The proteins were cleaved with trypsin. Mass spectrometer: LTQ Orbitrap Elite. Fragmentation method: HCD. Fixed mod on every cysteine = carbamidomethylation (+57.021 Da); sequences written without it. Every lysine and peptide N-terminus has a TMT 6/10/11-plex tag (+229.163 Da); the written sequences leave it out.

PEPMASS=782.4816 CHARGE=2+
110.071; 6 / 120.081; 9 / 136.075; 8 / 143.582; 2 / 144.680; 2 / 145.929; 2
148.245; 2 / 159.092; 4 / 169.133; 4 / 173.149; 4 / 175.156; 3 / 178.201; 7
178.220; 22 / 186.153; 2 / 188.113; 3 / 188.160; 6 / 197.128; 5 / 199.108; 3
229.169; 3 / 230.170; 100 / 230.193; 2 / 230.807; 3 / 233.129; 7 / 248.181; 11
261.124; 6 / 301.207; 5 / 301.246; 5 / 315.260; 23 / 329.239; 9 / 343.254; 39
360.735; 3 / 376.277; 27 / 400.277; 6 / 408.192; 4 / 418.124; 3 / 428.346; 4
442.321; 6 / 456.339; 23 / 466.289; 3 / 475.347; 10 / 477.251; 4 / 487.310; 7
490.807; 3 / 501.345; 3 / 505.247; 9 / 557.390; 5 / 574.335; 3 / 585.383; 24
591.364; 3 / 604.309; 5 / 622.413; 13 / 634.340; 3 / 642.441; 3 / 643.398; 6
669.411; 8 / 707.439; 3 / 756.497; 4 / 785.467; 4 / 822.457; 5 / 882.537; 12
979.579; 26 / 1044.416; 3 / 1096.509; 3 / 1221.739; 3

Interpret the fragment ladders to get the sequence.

Precursor neutral mass is 1562.949 Da (m/z 782.4816, charge state 2+).

y ions, from the C-terminus, starting at water plus a proton (19.018):
y1 376.277: +357.259 = K(+229.16)
y2 475.347: +99.070 = V
y3 622.413: +147.066 = F
y4 785.467: +163.054 = Y
y5 882.537: +97.070 = P
y6 979.579: +97.042 = P
Last y -> MH+ (whole peptide): 584.38 = an unresolved gap

b ladder, read from the N-terminal end, beginning with a proton (1.007):
b1 343.254: +342.247 = L/I with the terminal +229.16
b2 456.339: +113.085 = L/I
b3 585.383: +129.044 = E

The match is ILEPPYFVK (calculated mass 1562.948 Da). Note that the steps do not separate L from I.

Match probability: 0.99
Interpreted peaks:
m/z 376.28: y1
m/z 475.35: y2
m/z 622.41: y3
m/z 785.47: y4
m/z 882.54: y5
m/z 979.58: y6
m/z 343.25: b1
m/z 456.34: b2
m/z 585.38: b3
m/z 315.26: a1
m/z 428.35: a2
m/z 557.39: a3
m/z 233.13: internal PY-CO
m/z 261.12: internal PY
m/z 408.19: internal PYF
m/z 505.25: internal PPYF
m/z 120.08: immonium F
m/z 136.08: immonium Y
m/z 230.17: whole tag